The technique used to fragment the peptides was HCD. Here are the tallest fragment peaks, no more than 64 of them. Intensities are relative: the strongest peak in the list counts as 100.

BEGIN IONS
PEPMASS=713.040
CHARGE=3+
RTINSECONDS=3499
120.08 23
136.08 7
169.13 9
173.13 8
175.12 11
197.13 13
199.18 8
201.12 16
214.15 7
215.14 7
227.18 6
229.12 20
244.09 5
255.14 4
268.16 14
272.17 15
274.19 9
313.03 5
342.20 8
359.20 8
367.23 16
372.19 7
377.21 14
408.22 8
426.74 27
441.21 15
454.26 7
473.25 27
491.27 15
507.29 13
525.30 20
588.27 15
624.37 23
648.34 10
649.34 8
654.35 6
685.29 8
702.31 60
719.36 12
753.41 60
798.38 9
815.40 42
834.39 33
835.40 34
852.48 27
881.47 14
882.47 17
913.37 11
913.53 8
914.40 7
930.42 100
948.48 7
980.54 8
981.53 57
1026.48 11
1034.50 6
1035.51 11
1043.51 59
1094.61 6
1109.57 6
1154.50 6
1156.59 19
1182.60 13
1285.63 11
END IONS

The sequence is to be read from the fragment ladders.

The precursor's neutral mass is 2136.098 Da, given m/z 713.040 and charge 3+.

Series: y; read from: C-terminus; start: water plus a proton (19.018):
y1 175.12: +156.10 = R
y2 272.17: +97.05 = P
y3 359.20: +87.03 = S
y4 473.25: +114.05 = N
y5 588.27: +115.02 = D
y6 702.31: +114.04 = N
y7 815.40: +113.09 = L/I
y8 930.42: +115.02 = D
y9 1043.51: +113.09 = L/I
y10 1156.59: +113.08 = L/I
y11 1285.63: +129.04 = E
From the last y ion to the intact peptide (MH+): 851.48 = an unread stretch

The b ladder begins at 1.007 (a proton) and is read from the N-terminus:
b2 197.13: +196.12 = a gap (could be P + V, in either order)
b3 268.16: +71.03 = A
b4 367.23: +99.07 = V
b5 454.26: +87.03 = S
b6 525.30: +71.04 = A
b7 624.37: +99.07 = V
b8 753.41: +129.04 = E
b9 852.48: +99.07 = V
b10 981.53: +129.05 = E
b11 1094.61: +113.08 = L/I

Sequence with mass gaps: [gap 196.12]AVSAVEVELLDLNDNSPR. Any L could be I.

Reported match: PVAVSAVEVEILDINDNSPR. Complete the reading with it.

- PV: calculated 196.121, observed 196.12
The whole peptide comes to 2136.106 Da, against 2136.098 measured.

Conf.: confident, 99%
Fragment ions: y1 (175.12), y2 (272.17), y3 (359.20), y4 (473.25), y5 (588.27), y6 (702.31), y7 (815.40), y8 (930.42), y9 (1043.51), y10 (1156.59), y11 (1285.63), b2 (197.13), b3 (268.16), b4 (367.23), b5 (454.26), b6 (525.30), b7 (624.37), b8 (753.41), b9 (852.48), b10 (981.53), b11 (1094.61), y2-NH3 (255.14), y6-NH3 (685.29), y9-NH3 (1026.48), b6-H2O (507.29), a2 (169.13), IL-CO internal (199.18), VE-CO internal (201.12), IL internal (227.18), VE internal (229.12), VEI internal (342.20)